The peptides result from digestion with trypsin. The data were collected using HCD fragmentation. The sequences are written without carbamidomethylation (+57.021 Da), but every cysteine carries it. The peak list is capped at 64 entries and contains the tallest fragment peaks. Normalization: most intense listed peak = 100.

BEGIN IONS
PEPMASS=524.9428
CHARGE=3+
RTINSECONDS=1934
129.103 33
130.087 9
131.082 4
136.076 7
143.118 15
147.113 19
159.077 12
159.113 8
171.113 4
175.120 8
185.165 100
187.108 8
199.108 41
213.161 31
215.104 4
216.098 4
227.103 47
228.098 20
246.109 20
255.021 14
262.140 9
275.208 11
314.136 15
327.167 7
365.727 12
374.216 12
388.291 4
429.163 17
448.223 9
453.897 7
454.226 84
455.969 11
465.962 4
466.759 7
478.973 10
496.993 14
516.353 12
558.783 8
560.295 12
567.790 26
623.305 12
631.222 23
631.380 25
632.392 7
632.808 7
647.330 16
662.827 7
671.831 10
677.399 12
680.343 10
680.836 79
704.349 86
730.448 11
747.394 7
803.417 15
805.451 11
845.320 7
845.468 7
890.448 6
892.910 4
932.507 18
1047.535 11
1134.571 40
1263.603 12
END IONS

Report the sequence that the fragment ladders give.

Precursor at m/z 524.9428 and 3+, hence neutral mass 1571.807 Da.

y series, C-terminal residue first, counted from water plus a proton (19.018):
y1 147.113: +128.095 = K
y2 275.208: +128.095 = K
y3 388.291: +113.083 = L/I
y4 516.353: +128.062 = Q
y5 631.380: +115.027 = D
y6 730.448: +99.068 = V
y7 845.468: +115.020 = D
y8 932.507: +87.039 = S
y9 1047.535: +115.028 = possibly D
y10 1134.571: +87.036 = S
y11 1263.603: +129.032 = E
From the end of the y ladder to the whole peptide (MH+): 309.21 = residues left unassigned

Partial sequence: <gap 309.21>ES<gap 115.028>SDVDQLKK. L is written for L/I.

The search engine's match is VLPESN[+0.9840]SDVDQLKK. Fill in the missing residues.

Gap 309.21 -> VLP (309.205)
Gap 115.028 -> N[+0.9840] (115.027)
Calculated mass 1571.804 Da; observed 1571.807 Da.

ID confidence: 0.99
What each peak is: 147.113 [y1]; 275.208 [y2]; 388.291 [y3]; 516.353 [y4]; 631.380 [y5]; 730.448 [y6]; 365.727 [y6++]; 845.468 [y7]; 932.507 [y8]; 466.759 [y8++]; 1047.535 [y9]; 1134.571 [y10]; 567.790 [y10++]; 1263.603 [y11]; 680.836 [y12++]; 454.226 [y12+++]; 213.161 [b2]; 129.103 [y1-H2O]; 130.087 [y1-NH3]; 558.783 [y10-H2O++]; 671.831 [y12-H2O++]; 623.305 [b6-H2O]; 185.165 [a2]; 187.108 [internal DV-CO]; 199.108 [internal PE-CO]; 215.104 [internal DV]; 227.103 [internal PE]; 314.136 [internal PES]; 429.163 [internal PESN[+0.9840]]; 631.222 [internal PESN[+0.9840]SD]